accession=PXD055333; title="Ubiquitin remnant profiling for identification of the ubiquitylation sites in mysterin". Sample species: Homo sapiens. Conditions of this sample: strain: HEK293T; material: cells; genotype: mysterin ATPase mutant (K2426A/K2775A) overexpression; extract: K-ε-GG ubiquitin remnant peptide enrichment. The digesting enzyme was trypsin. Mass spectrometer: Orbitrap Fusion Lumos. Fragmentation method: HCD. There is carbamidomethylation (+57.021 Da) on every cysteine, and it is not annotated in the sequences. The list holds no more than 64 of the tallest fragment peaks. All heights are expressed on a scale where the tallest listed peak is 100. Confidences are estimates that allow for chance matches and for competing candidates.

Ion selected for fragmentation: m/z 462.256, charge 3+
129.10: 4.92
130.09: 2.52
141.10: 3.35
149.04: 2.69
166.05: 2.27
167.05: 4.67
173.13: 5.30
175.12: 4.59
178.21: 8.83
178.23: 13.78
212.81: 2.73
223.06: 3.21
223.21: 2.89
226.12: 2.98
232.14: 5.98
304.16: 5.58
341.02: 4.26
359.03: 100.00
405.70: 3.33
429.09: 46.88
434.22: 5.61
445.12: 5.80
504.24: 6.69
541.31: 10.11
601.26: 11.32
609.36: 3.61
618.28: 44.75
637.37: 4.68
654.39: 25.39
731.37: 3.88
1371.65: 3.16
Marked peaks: y1 = 175.12; y2 = 304.16; y4 = 504.24; y5 = 618.28; y6 = 731.37; b4 = 541.31; b5 = 654.39; y5-NH3 = 601.26; b5-NH3 = 637.37
Proposed sequence: K[+114.0429]LANLINAEER
Confidence in the match: confident
Alternatives: none
Modifications: a diglycine remnant of ubiquitin on K1; Matched intensity: 33%; Backbone bonds with an ion: 6 of 10; Protein: DNA mismatch repair protein Msh6 (MSH6, P52701); Protein's organism: Homo sapiens; Neutral mass: 1383.746 Da; Order not shown by the fragments: K1-N4, A8-E9